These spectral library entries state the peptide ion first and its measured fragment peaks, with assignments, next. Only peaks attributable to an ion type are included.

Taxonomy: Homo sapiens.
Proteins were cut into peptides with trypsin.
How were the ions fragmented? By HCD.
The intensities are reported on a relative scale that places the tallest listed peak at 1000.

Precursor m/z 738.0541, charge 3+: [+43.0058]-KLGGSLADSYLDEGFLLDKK
120.081: 199 = F immonium;
129.102: 812 = y1-H2O;
136.076: 1000 = Y immonium;
147.113: 206 = y1;
172.108: 56 = b1;
199.181: 58 = internal LL-CO;
227.176: 70 = internal LL;
229.119: 92 = internal LD;
240.134: 72 = internal GSL-H2O;
244.128: 97 = internal DK;
245.076: 87 = internal DE;
257.197: 80 = a2;
258.145: 56 = internal GSL;
267.181: 67 = b2-H2O;
275.208: 316 = y2;
285.192: 84 = b2;
302.099: 85 = internal DEG;
315.166: 120 = internal LGGS;
318.181: 99 = internal GFL;
390.236: 235 = y3;
449.166: 68 = internal DEGF;
503.318: 248 = y4;
589.328: 63 = y10++;
599.351: 68 = b6;
616.403: 186 = y5;
653.362: 70 = b7-NH3;
670.388: 62 = b7;
763.473: 106 = y6;
768.388: 114 = b8-NH3;
785.414: 126 = b8;
820.492: 395 = y7;
854.438: 144 = b9-H2O;
855.420: 184 = b16++;
872.447: 174 = b9;
931.521: 57 = y8-H2O;
949.536: 283 = y8;
964.489: 62 = y18++;
964.987: 110 = y18++ M+1;
1017.495: 58 = b10-H2O;
1018.490: 91 = b10-NH3;
1035.509: 123 = b10;
1046.550: 56 = y9-H2O;
1064.562: 827 = y9;
1177.646: 349 = y10;
1340.704: 88 = y11;
1427.740: 125 = y12;
1542.771: 150 = y13;
1613.798: 119 = y14
Match confidence: firm, 99%

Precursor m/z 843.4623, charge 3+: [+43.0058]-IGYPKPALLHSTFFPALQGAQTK
120.081: 144 = F immonium;
129.102: 642 = a1;
136.076: 811 = Y immonium;
147.113: 79 = y1;
157.097: 143 = b1;
169.097: 84 = internal PA;
214.119: 414 = b2;
226.155: 531 = internal PK;
248.161: 140 = y2;
282.182: 136 = internal PAL;
349.187: 173 = a3;
358.208: 67 = y3-H2O;
359.193: 96 = y3-NH3;
376.219: 106 = y3;
377.181: 90 = b3;
395.265: 67 = internal PALL;
410.240: 87 = internal PALQ;
447.256: 91 = y4;
457.258: 74 = y9++;
504.277: 312 = y5;
507.329: 115 = internal PKPAL;
532.326: 58 = internal PALLH;
538.298: 59 = internal PALQGA;
567.328: 106 = b10++;
610.844: 88 = b11++;
615.310: 79 = y6-NH3;
620.413: 379 = internal PKPALL;
632.338: 176 = y6;
652.362: 185 = b12-H2O++;
661.366: 56 = b12++;
725.896: 67 = b13-H2O++;
726.398: 70 = b13-H2O++ M+1;
727.413: 76 = y7-H2O;
745.421: 168 = y7;
766.894: 67 = y14++;
808.437: 61 = b14++;
816.458: 81 = y8;
895.500: 63 = y9-H2O;
896.490: 68 = y9-NH3;
913.510: 1000 = y9;
955.509: 56 = y18-NH3++;
964.025: 184 = y18++;
996.593: 87 = b9;
1060.578: 268 = y10;
1067.593: 59 = y20-H2O++;
1076.600: 146 = y20++;
1077.099: 226 = y20++ M+1;
1207.651: 168 = y11;
1308.695: 159 = y12;
1395.728: 263 = y13;
1532.781: 93 = y14
Match confidence: firm, 99%